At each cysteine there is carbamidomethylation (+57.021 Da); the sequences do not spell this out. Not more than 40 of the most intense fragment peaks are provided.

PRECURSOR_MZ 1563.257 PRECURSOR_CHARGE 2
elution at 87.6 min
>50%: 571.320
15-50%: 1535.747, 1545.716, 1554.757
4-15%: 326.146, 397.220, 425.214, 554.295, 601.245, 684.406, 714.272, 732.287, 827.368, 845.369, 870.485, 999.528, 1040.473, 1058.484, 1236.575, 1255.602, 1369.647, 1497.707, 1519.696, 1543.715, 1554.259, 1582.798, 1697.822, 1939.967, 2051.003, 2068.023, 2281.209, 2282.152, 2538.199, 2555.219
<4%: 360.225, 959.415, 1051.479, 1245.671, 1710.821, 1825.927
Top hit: EVDEQMLNVQNKN[Deamidated]SSYFVEWIPNNVK
How sure: almost certain, 99%
Elemental formula: C138H209N35O46S; Bonds covered: 15 of 25; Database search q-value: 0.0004; Measured neutral mass: 3124.499 Da; Order not shown by the fragments: E1-Q5, S14-Y16, F17-V18, P22-N23, N24-K26
Peak labels: 326.15: int PNN, 360.23: y3, 425.21: int PNNV, 554.30: y5-NH3, 571.32: y5, 601.25: b5, 684.41: y6, 714.27: b6-H2O, 732.29: b6, 827.37: b7-H2O, 845.37: b7, 870.49: y7, 959.42: b8, 999.53: y8, 1040.47: b9-H2O, 1058.48: b9, 1245.67: y10, 1543.72: b13, 1554.26: precursor-H2O^2, 1554.76: precursor-NH3^2, 1582.80: y13, 1697.82: y14, 1825.93: y15, 1939.97: y16, 2051.00: y17-NH3, 2068.02: y17

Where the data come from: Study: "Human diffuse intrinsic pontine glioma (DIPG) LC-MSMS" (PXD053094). Organism(s): Homo sapiens. Recorded for this sample: material: anti-Flag immunoprecipitate from whole-cell lysate; extract: Flag affinity pull-down, SDS-PAGE gel bands. Peptides were generated by digestion with trypsin. MS instrument: Q Exactive HF | fragmentation: HCD.